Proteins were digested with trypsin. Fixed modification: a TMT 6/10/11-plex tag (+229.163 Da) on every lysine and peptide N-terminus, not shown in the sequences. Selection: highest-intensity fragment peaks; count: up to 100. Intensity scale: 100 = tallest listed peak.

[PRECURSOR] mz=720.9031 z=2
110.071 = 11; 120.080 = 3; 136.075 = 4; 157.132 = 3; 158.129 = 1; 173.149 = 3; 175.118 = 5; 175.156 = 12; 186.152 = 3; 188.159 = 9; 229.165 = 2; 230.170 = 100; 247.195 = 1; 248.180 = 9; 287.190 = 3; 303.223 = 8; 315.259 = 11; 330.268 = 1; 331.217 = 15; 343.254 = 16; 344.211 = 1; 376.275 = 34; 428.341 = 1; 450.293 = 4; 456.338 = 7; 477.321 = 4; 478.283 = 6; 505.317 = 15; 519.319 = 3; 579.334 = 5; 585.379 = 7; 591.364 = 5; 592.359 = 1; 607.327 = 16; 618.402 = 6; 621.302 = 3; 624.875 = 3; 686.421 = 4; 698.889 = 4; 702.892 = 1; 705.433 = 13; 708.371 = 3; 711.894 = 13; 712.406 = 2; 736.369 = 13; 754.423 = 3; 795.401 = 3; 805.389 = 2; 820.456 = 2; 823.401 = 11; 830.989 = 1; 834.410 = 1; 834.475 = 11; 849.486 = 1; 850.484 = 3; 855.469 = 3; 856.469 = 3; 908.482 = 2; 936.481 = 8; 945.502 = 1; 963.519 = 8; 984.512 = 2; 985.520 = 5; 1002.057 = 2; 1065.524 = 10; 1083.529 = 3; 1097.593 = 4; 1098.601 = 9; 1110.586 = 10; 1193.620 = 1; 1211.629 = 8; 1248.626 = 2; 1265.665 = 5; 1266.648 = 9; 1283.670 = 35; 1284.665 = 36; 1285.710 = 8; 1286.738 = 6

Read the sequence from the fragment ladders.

Precursor: m/z 720.9031; charge: 2+; neutral mass: 1439.792 Da.

y ladder, starting at 19.018 for water plus a proton, read from the C-terminus:
y1 376.275: +357.257 = K(+229.16)
y2 505.317: +129.042 = maybe E
y3 618.402: +113.085 = L/I
y4 705.433: +87.031 = S
y5 834.475: +129.042 = E
y6 963.519: +129.044 = E
y7 1110.586: +147.067 = F
Mass difference, last y ion to MH+: 330.21 = T with the terminal +229.16

Start at 1.007 (a proton) and follow the b series from the N-terminus:
b1 331.217: +330.210 = T with the terminal +229.16
b2 478.283: +147.066 = F
b3 607.327: +129.044 = E
b4 736.369: +129.042 = E
b5 823.401: +87.032 = S
b6 936.481: +113.080 = L/I
b7 1065.524: +129.043 = maybe E
Last b -> MH+ - H2O (whole peptide): 357.26 = K(+229.16)

So far the sequence reads TFEESL[129.043 Da]K, with masses in place of the unread parts. Any L could be I.

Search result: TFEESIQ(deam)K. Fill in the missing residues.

Q(deam) weighs 129.043, for the gap of 129.043.
The peptide's calculated mass is 1439.791 Da.

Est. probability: 99%
Fragment matches: 376.275 -> y1; 505.317 -> y2; 618.402 -> y3; 705.433 -> y4; 834.475 -> y5; 963.519 -> y6; 1110.586 -> y7; 331.217 -> b1; 478.283 -> b2; 607.327 -> b3; 736.369 -> b4; 823.401 -> b5; 936.481 -> b6; 1065.524 -> b7; 344.211 -> y4-H2O 2+; 945.502 -> y6-H2O; 805.389 -> b5-H2O; 303.223 -> a1; 450.293 -> a2; 579.334 -> a3; 708.371 -> a4; 795.401 -> a5; 711.894 -> parent-H2O 2+; 120.080 -> imm(F); 230.170 -> tag ion